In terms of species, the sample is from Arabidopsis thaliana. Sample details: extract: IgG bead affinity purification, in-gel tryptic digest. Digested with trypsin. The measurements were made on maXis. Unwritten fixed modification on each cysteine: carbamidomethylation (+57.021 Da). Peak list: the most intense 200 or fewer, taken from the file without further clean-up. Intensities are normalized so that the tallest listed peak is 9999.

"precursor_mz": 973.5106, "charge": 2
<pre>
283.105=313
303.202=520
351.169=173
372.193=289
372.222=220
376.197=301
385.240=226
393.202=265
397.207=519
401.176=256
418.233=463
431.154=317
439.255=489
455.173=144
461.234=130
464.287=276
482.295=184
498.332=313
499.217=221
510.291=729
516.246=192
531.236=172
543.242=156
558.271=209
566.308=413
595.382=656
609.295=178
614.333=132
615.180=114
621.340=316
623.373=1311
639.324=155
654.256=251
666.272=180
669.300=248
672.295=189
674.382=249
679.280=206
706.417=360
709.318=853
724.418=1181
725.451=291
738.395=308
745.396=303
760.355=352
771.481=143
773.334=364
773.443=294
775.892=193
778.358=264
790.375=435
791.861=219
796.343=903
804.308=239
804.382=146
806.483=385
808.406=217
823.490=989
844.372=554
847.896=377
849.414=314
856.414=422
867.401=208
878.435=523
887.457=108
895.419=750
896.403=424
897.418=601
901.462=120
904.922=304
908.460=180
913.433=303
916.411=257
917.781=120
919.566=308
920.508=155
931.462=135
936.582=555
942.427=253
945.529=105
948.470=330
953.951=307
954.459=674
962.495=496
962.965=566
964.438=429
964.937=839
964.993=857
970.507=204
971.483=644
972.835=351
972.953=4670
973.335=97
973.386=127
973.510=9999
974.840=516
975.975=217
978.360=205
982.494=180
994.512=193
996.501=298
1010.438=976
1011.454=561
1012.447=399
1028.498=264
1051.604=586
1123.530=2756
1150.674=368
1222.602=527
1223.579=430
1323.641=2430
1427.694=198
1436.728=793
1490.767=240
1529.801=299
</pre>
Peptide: APLDLITVLDVSGSM[Oxidation]DGVK [99%]
Chemical formula: C84H144N20O30S | Monoisotopic mass: 1945.0078 Da | Precursor mass error: -0.6 ppm | Backbone bonds with an ion: 11 of 18 | Measured neutral mass: 1945.007 Da | Order not shown by the fragments: A1-D4, G13-M15, G17-K19
What each peak is: y3 (303.20), b4 (397.21), y4 (418.23), PLDL internal (439.26), a5 (482.30), b5 (510.29), a6 (595.38), b6 (623.37), b7-H2O (706.42), y7 (709.32), b7 (724.42), y8 (796.34), b8 (823.49), y9 (895.42), b9 (936.58), p-NH3^2 (964.99), p^2 (973.51), y10 (1010.44), b10 (1051.60), y11 (1123.53), b11 (1150.67), y12 (1222.60), y13 (1323.64), y14 (1436.73)